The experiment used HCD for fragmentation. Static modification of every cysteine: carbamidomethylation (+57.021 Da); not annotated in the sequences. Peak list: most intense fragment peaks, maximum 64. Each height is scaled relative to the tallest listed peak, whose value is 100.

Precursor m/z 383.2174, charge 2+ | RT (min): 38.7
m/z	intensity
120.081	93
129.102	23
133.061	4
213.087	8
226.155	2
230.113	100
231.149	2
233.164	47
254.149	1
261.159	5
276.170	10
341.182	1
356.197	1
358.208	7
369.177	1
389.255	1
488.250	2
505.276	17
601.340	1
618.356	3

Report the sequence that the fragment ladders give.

Charge 2+ and m/z 383.2174 put the neutral mass of the precursor at 764.420 Da.

From the C-terminus, the y series, with water plus one proton (19.018) as its origin:
y1 133.061: +114.043 = N
y2 230.113: +97.052 = P
y3 358.208: +128.095 = K
y4 505.276: +147.068 = F
y5 618.356: +113.080 = L/I
Last y -> MH+ (whole peptide): 147.07 = F

The peptide matched here is FLFKPN; its mass is calculated as 764.422 Da. The masses do not tell L from I, so that choice is not read from the ladders.

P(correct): 0.99
Fragment annotation: y2 = 230.113; F immonium = 120.081; a2 = 233.164; y4 = 505.276; FK internal = 276.170; y2-NH3 = 213.087; y3 = 358.208; b2 = 261.159; y1 = 133.061; y5 = 618.356; y4-NH3 = 488.250; KP internal = 226.155; y3-NH3 = 341.182; LFK internal = 389.255